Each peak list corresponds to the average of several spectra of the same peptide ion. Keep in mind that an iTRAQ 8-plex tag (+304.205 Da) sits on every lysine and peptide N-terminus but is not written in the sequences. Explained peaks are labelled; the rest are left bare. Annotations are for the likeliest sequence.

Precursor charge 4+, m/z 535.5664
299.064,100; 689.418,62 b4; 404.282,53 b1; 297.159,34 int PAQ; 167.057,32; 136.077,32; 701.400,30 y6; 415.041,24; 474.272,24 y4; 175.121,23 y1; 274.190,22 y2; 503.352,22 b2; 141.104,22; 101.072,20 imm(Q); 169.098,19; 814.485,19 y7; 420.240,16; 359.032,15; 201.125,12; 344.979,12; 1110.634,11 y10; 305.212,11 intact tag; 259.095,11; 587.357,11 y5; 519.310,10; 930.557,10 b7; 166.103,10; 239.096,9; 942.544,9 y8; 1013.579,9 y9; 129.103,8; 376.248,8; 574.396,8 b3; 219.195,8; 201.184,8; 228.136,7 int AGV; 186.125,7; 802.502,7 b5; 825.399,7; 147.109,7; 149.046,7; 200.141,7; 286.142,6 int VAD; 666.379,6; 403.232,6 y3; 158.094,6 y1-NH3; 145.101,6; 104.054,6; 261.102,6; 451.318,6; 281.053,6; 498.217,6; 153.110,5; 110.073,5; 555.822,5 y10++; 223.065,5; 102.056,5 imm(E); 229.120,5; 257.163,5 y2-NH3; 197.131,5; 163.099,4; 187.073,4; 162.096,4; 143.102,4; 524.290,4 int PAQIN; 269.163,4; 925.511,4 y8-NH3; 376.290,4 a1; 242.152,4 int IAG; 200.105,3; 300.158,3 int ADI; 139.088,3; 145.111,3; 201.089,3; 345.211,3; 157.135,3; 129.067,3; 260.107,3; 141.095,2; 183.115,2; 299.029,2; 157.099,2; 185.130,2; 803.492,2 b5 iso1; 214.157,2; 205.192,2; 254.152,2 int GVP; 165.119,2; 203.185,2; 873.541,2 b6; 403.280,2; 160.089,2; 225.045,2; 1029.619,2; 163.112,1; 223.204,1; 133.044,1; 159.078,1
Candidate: VVADIAGVPAQINIAEVR
Conf.: near certain
Modifications: only the fixed ones
Monoisotopic mass: 2138.2366 Da
Share of listed intensity explained: 46%
Cleavages seen: 17 of 17
Species: Escherichia coli
Order not shown by the fragments: none

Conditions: Derived from Escherichia coli. For these spectra the fragmentation method was HCD.